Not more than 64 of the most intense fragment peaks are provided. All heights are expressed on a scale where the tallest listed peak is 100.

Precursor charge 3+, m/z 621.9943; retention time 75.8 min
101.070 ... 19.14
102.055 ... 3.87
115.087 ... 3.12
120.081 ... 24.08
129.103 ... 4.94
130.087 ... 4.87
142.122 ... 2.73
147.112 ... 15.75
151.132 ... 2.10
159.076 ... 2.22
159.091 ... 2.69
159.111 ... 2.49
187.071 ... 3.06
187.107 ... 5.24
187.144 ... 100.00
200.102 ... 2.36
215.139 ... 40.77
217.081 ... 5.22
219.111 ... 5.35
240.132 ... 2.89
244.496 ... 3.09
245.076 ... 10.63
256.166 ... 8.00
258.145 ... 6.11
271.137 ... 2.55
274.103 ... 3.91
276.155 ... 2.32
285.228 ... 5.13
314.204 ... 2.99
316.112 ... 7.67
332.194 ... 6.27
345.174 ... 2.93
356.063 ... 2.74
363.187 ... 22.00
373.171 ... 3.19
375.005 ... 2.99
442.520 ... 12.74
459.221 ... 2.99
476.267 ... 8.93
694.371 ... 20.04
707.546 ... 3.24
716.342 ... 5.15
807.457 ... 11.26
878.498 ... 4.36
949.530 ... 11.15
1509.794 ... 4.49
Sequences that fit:
1. TIVSADEAQAALAFLSEK	0.99
PTMs: none
Molecular formula: C82H134N20O29
Monoisotopic mass: 1862.9626 Da
Precursor mass error: -0.8 ppm
Matched intensity: 88%
Cleavages seen: 11 of 17
From protein: CarD-like/TRCF RNAP-interacting domain-containing protein (HMPREF9195_00426, A0AA87TFP3)
Order not shown by the fragments: T1-I2, S4-E7, A8-Q9, A13-F14
Explained peaks: 101.070 = imm Q, 102.055 = imm E, 120.081 = imm F, 129.103 = y1-H2O, 130.087 = y1-NH3, 147.112 = y1, 159.076 = SA internal, 159.111 = VS-CO internal, 187.071 = AD internal, 187.107 = VS internal, 187.144 = a2, 200.102 = AQ internal, 215.139 = b2, 217.081 = SE internal, 219.111 = AF internal, 245.076 = DE internal, 256.166 = AAL internal, 258.145 = y2-H2O, 271.137 = AQA internal, 274.103 = SAD internal, 276.155 = y2, 314.204 = b3, 316.112 = ADE internal, 332.194 = LAF internal, 345.174 = y3-H2O, 363.187 = y3, 373.171 = VSAD internal, 476.267 = y4, 694.371 = y6, 716.342 = b7, 807.457 = y7, 878.498 = y8, 949.530 = y9

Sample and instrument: Sample conditions: material: cell pellet. Proteins were cut into peptides with trypsin. Recorded on Q Exactive.